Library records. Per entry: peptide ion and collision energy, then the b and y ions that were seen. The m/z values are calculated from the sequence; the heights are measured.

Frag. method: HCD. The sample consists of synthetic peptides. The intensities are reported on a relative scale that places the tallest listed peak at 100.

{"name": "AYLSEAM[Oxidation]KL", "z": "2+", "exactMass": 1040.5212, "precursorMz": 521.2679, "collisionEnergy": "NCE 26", "mz": [132.102,235.108,260.197,347.676,348.192,404.218,407.232,435.224,455.721,478.269,485.749,564.266,607.312,635.304,694.344,782.339,807.428,910.434,970.491], "relInt": [2,100,9,1,19,23,6,4,2,16,8,2,19,1,96,2,87,2,3], "ann": ["y_1","b_2","y_2","y_6++","b_3","y_7++","y_3","b_4","b_8++","y_4","y_8++","b_5","y_5","b_6","y_6","b_7","y_7","b_8","y_8"]}

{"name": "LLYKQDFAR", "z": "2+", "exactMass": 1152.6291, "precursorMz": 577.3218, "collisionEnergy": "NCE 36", "mz": [175.119,227.175,246.156,382.706,393.224,464.238,508.251,520.780,636.310,764.405,927.468,1040.552], "relInt": [42,31,3,27,53,21,32,7,98,71,100,12], "ann": ["y_1","b_2","y_2","y_6++","y_3","y_7++","y_4","y_8++","y_5","y_6","y_7","y_8"]}

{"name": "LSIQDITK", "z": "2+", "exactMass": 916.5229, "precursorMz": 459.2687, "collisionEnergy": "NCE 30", "mz": [147.113,201.123,248.160,302.669,359.211,361.245,402.727,442.266,476.271,557.293,604.330,717.414,771.425,804.446], "relInt": [14,34,16,1,10,14,1,4,24,6,46,65,1,100], "ann": ["y_1","b_2","y_2","y_5++","y_6++","y_3","y_7++","b_4","y_4","b_5","y_5","y_6","b_7","y_7"]}

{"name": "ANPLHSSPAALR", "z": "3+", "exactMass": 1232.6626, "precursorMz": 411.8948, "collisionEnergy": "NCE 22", "mz": [175.119,180.124,186.087,264.169,288.203,307.685,354.177,359.240,402.704,419.730,430.277,476.272,524.799,527.330,533.283,581.820,614.362,701.394,707.347,838.453,951.537], "relInt": [2,1,22,14,2,1,1,8,1,31,6,6,100,15,1,5,5,11,1,5,1], "ann": ["y_1","y_3++","b_2","y_5++","y_2","y_6++","b_7++","y_3","b_8++","y_8++","y_4","y_9++","y_10++","y_5","b_5","y_11++","y_6","y_7","b_7","y_8","y_9"]}

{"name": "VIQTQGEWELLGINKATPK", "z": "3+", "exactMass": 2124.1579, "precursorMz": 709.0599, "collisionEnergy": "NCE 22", "mz": [147.113,213.160,244.166,341.218,345.213,414.751,442.266,471.293,527.835,570.325,592.356,658.388,685.396,749.917,756.389,778.428,828.494,842.457,892.981,941.578,957.010,1013.552,1054.662,1071.510,1369.784], "relInt": [1,36,7,20,1,2,6,1,1,5,2,1,8,3,1,39,5,18,66,2,100,4,1,1,1], "ann": ["y_1","b_2","y_2","b_3","y_3","y_8++","b_4","y_9++","y_10++","b_5","y_11++","y_6","y_12++","y_13++","b_7","y_14++","y_8","y_15++","y_16++","y_9","y_17++","y_18++","y_10","b_9","y_12"]}

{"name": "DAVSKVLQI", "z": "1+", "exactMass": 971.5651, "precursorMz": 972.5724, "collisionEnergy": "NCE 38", "mz": [187.071,260.160,286.140,373.172,501.267,600.335,713.419], "relInt": [79,5,100,59,18,81,12], "ann": ["b_2","y_2","b_3","b_4","b_5","b_6","b_7"]}

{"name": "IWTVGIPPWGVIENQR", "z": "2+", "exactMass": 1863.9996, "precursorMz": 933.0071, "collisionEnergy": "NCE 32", "mz": [175.119,300.171,401.218,417.220,546.263,549.788,557.308,598.315,659.347,670.392,815.437,1001.516,1098.569,1195.622,1308.706,1365.727,1464.796,1565.844], "relInt": [1,6,2,3,2,4,5,30,2,3,4,3,6,100,2,10,2,4], "ann": ["y_1","b_2","b_3","y_3","y_4","y_9++","b_5","y_10++","y_5","b_6","y_7","y_8","y_9","y_10","y_11","y_12","y_13","y_14"]}

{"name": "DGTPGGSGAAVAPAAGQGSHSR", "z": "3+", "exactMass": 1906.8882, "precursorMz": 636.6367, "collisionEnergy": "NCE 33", "mz": [173.056,175.119,243.625,262.151,272.135,274.103,336.165,364.675,399.210,400.194,435.712,484.239,486.242,519.757,543.263,569.292,604.810,640.329,668.839,671.322,712.355,728.343,740.866,769.377,771.327,799.381,817.903,870.418,941.432,967.470,1038.508,1137.576,1208.613], "relInt": [8,3,1,5,3,17,2,6,7,11,4,100,4,24,22,11,4,6,3,7,2,31,3,10,1,24,35,15,1,78,24,7,5], "ann": ["b_2","y_1","y_4++","y_2","y_5++","b_3","y_6++","y_7++","y_3","y_8++","y_9++","y_10++","y_4","y_11++","y_5","y_12++","y_13++","y_14++","y_15++","y_6","y_16++","y_7","y_17++","y_18++","b_10","y_8","y_19++","y_9","b_12","y_10","y_11","y_12","y_13"]}

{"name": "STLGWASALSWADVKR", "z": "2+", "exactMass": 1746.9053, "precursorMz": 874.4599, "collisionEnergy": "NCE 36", "mz": [175.119,189.087,303.214,359.193,402.282,616.309,774.426,861.458,974.542,1045.579,1132.611,1203.648,1446.749], "relInt": [50,10,12,24,44,13,14,72,54,52,100,100,21], "ann": ["y_1","b_2","y_2","b_4","y_3","b_6","y_6","y_7","y_8","y_9","y_10","y_11","y_13"]}

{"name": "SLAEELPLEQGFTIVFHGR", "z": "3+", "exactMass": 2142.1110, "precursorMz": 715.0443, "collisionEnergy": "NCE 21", "mz": [175.119,201.123,232.140,272.160,308.172,364.714,369.199,401.203,488.772,516.268,517.283,530.246,581.312,615.336,643.330,645.833,702.375,728.420,740.383,750.902,807.444,829.468,853.467,871.965,936.486,972.005,976.536,982.509,1033.558,1161.616,1290.659,1314.658,1500.796], "relInt": [1,30,1,13,1,1,1,8,1,2,1,9,2,5,13,2,2,1,1,100,29,2,1,26,26,57,1,1,1,1,1,1,1], "ann": ["y_1","b_2","y_2","b_3","y_5++","y_6++","y_3","b_4","y_8++","y_4","y_9++","b_5","y_10++","y_5","b_6","y_11++","y_12++","y_6","b_7","y_13++","y_14++","y_7","b_8","y_15++","y_16++","y_17++","y_8","b_9","y_9","y_10","y_11","b_12","y_13"]}

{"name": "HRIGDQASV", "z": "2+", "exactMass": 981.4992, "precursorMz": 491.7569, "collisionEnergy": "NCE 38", "mz": [118.086,205.118,232.640,276.155,290.154,294.167,354.183,389.701,407.251,433.217,464.273,579.300,689.346,707.358,778.395,845.448,865.427], "relInt": [21,37,1,1,57,20,84,23,2,5,3,100,2,49,17,4,4], "ann": ["y_1","y_2","b_4++","y_3","b_5++","b_2","b_6++","b_7++","b_3","b_8++","b_4","b_5","y_7","b_6","b_7","y_8","b_8"]}

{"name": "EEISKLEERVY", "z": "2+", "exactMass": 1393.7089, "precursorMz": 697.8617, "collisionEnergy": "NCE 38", "mz": [182.081,259.092,281.150,372.177,437.251,459.209,468.761,512.277,557.791,566.293,568.819,587.304,607.325,633.340,695.336,700.388,808.420,829.430,936.515,1023.547,1114.574,1136.631,1265.674], "relInt": [5,100,4,8,24,2,10,10,3,50,3,3,2,2,47,3,82,1,29,67,1,15,1], "ann": ["y_1","b_2","y_2","b_3","y_3","b_4","y_7++","y_8++","b_9++","y_4","y_9++","b_5","b_10++","y_10++","y_5","b_6","y_6","b_7","y_7","y_8","b_9","y_9","y_10"]}